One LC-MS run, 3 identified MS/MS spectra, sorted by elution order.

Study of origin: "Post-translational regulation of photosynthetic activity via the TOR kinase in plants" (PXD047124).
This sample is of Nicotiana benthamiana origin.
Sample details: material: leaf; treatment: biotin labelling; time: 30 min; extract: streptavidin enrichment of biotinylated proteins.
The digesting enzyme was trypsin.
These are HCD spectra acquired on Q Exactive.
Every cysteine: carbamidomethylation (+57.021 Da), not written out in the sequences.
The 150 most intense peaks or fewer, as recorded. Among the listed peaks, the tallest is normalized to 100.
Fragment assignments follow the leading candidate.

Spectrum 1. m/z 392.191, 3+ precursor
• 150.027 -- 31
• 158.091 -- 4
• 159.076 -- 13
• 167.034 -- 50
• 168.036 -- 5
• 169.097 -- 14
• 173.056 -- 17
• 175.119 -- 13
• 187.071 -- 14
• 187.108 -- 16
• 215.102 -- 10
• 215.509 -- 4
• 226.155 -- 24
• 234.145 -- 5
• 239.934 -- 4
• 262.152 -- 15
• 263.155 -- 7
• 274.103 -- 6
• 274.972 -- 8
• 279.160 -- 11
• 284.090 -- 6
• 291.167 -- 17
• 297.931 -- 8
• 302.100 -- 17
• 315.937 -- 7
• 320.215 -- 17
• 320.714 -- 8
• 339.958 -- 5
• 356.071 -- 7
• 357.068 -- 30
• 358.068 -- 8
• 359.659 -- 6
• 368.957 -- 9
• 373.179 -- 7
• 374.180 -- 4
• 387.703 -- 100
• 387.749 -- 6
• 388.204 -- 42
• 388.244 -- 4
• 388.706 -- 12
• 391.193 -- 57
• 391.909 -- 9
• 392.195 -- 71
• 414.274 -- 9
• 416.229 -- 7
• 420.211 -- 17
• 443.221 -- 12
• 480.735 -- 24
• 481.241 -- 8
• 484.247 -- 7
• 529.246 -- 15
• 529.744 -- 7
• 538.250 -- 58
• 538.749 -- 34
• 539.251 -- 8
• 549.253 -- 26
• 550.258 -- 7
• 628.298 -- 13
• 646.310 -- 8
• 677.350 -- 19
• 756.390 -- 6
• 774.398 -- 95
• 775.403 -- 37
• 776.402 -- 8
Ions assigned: internal GE-CO (159.076); internal DG (173.056); internal GE (187.071); a2 (187.108); b2 (215.102); internal PK (226.155); y2 (234.145); internal EGS (274.103); internal DGE-H2O (284.090); y3 (291.167); internal DGE (302.100); y7 2+ (387.703); y7 2+ 13C (388.204); y7 2+ 13C2 (388.706); y4 (420.211); y8-H2O 2+ (443.221); y9 2+ (480.735); y9 2+ 13C (481.241); y10-H2O 2+ (529.246); y10-H2O 2+ 13C (529.744); y10 2+ (538.250); y10 2+ 13C (538.749); y10 2+ 13C2 (539.251); y5 (549.253); y5 13C (550.258); internal PKEEGS (628.298); y6 (677.350); y7-H2O (756.390); y7 (774.398); y7 13C (775.403); y7 13C2 (776.402)
Possible peptides:
1) VDGEPKEEGSK (near certain)
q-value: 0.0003

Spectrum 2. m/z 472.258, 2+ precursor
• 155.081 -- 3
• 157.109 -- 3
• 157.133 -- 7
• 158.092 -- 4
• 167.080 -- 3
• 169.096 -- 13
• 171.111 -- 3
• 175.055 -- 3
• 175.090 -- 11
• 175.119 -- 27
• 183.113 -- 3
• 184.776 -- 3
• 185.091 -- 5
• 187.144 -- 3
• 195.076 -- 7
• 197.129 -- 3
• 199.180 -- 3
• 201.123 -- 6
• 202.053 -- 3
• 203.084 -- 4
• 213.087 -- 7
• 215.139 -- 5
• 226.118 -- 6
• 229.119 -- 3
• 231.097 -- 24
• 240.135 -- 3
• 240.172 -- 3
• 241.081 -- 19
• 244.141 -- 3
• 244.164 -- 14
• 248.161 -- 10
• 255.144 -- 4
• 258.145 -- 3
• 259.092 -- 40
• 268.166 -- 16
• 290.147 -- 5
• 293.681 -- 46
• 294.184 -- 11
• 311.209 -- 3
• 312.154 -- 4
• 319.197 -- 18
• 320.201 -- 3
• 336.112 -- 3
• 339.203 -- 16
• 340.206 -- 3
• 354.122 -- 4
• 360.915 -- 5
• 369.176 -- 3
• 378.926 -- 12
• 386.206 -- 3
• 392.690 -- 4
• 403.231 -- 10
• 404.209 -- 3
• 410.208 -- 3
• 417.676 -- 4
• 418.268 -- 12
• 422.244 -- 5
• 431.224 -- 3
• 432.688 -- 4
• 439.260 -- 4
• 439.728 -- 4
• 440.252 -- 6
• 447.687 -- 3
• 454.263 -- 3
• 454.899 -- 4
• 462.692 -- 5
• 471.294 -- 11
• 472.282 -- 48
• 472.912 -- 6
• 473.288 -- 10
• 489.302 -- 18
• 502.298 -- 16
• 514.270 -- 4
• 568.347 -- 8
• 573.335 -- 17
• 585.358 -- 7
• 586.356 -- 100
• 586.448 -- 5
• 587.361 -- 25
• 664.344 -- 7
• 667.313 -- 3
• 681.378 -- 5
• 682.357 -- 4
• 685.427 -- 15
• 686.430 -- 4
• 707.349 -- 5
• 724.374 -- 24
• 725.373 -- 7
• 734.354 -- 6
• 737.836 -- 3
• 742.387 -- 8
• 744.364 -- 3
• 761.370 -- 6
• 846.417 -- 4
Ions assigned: internal PA (169.096); internal AV (171.111); internal VP (197.129); y4-NH3 2+ (201.123); internal EV (229.119); a2 (231.097); b2-H2O (241.081); y2 (248.161); b2 (259.092); internal VPA (268.166); y6 2+ (293.681); y6 2+ 13C (294.184); y3 (319.197); y3 13C (320.201); internal PAVA (339.203); internal PAVA 13C (340.206); y4 (418.268); internal PAVAT (440.252); y5 (489.302); y6-H2O (568.347); y6 (586.356); y6 13C (587.361); y7 (685.427); y7 13C (686.430)
Possible peptides:
1) EEVPAVATK (near certain)
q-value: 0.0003

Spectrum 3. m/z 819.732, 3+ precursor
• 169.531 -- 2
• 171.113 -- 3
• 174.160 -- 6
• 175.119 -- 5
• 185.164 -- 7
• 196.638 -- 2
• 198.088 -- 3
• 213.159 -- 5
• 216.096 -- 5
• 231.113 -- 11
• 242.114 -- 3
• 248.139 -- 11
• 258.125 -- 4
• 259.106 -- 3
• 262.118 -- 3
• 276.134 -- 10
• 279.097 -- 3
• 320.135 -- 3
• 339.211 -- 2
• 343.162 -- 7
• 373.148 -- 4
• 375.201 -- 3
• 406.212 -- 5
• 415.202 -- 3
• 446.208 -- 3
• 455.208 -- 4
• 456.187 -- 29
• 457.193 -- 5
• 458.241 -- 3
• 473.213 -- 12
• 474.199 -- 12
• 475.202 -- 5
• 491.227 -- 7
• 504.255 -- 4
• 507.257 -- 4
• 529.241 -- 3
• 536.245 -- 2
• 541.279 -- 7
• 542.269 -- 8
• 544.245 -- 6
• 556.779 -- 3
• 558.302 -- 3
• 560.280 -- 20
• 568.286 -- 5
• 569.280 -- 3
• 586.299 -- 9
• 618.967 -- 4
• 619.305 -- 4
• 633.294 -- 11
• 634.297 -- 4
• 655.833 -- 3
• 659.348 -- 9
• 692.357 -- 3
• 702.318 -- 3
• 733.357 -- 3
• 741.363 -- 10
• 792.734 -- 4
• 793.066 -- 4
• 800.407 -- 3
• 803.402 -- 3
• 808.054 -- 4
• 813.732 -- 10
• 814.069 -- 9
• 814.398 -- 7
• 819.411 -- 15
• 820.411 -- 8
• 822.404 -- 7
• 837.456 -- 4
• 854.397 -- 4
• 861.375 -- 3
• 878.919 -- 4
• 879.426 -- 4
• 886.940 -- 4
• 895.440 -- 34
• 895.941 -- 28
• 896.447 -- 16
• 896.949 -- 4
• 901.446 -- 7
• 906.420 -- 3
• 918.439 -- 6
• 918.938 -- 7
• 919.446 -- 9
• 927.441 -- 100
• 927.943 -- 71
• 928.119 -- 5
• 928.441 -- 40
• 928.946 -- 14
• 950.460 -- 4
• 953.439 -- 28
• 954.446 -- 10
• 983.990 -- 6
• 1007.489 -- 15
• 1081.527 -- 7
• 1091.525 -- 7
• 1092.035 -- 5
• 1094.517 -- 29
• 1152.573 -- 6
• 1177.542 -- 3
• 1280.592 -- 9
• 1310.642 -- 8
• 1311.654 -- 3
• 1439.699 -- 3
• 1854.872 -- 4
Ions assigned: internal GL (171.113); internal NT-H2O (198.088); internal NT (216.096); a2 (248.139); b2-H2O (258.125); b2-NH3 (259.106); internal FN (262.118); b2 (276.134); internal DY (279.097); b3-NH3 (373.148); y3 (406.212); internal PGLM[+15.9949] (415.202); b4-H2O (473.213); b4-NH3 (474.199); b4-NH3 13C (475.202); b4 (491.227); y4 (507.257); y9 2+ (541.279); internal PGLM[+15.9949]E (544.245); y5-H2O (560.280); y10-NH3 2+ (568.286); b5-H2O (586.299); y12 2+ (655.833); y6 (741.363); prec-H2O 3+ (813.732); prec-H2O 3+ 13C (814.069); prec-H2O 3+ 13C2 (814.398); y16 2+ (878.919); y16 2+ 13C (879.426); y17-CH4SO 2+ (895.440); y17-CH4SO 2+ 13C (895.941); y17-CH4SO 2+ 13C2 (896.447); y17-CH4SO 2+ 13C3 (896.949); y17-H2O 2+ (918.439); y17-H2O 2+ 13C (918.938); y17-H2O 2+ 13C2 (919.446); y17 2+ (927.441); y17 2+ 13C (927.943); y17 2+ 13C2 (928.441); y17 2+ 13C3 (928.946); y8 (953.439); y8 13C (954.446); y18 2+ (983.990); y9 (1081.527); y20 2+ (1091.525); y20 2+ 13C (1092.035); y10 (1152.573); y12 (1310.642); y12 13C (1311.654); y13 (1439.699)
Possible peptides:
1) QFNTIPGLM[+15.9949]EGTAKPDYATCVK (near certain)
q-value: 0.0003